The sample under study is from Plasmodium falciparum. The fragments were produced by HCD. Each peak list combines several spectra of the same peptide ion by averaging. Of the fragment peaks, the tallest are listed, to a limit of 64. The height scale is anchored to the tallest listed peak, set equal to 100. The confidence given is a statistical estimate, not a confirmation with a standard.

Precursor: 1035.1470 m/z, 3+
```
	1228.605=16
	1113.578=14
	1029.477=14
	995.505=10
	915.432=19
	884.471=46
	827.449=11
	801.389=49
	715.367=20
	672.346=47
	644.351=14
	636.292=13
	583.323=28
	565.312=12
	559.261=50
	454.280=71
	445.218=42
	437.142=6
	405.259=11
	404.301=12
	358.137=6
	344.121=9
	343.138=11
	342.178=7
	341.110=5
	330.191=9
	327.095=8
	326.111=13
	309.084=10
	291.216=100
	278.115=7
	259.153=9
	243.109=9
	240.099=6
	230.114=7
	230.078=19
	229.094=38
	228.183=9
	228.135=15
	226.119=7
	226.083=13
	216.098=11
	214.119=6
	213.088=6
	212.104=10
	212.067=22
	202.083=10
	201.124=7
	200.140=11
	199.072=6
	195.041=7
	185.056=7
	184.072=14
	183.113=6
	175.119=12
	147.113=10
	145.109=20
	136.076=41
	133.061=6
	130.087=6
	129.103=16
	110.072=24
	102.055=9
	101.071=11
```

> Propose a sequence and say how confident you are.
[iTRAQ4plex]-GQDNLENNNQVNNNYDTQGIMEYK[iTRAQ4plex]
Assignment confidence: secure

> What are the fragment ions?
y1 = 291.216; y2 = 454.280; y3 = 583.323; y5 = 827.449; y6 = 884.471; y8 = 1113.578; y9 = 1228.605; b2 = 330.191; b3 = 445.218; b4 = 559.261; b5 = 672.346; b6 = 801.389; b7 = 915.432; b8 = 1029.477; y3-H2O = 565.312; y7-NH3 = 995.505; a5 = 644.351; NL-CO internal = 200.140; DN-CO internal = 202.083; TQ-H2O internal = 212.104; VN internal = 214.119; NL internal = 228.135; NN internal = 229.094; DN internal = 230.078; TQ internal = 230.114; NQ internal = 243.109; NY internal = 278.115; NQV internal = 342.178; NNN internal = 343.138; QDN internal = 358.137; immonium Q = 101.071; immonium E = 102.055; immonium Y = 136.076; cleaved tag = 145.109

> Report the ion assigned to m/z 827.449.
That's y5 at m/z 827.449, in other words the last 5 residues (IMEYK), charge 1+.

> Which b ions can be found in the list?
b2, b3, b4, b5, b6, b7 and b8.

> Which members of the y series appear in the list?
y1, y2, y3, y5, y6, y8 and y9.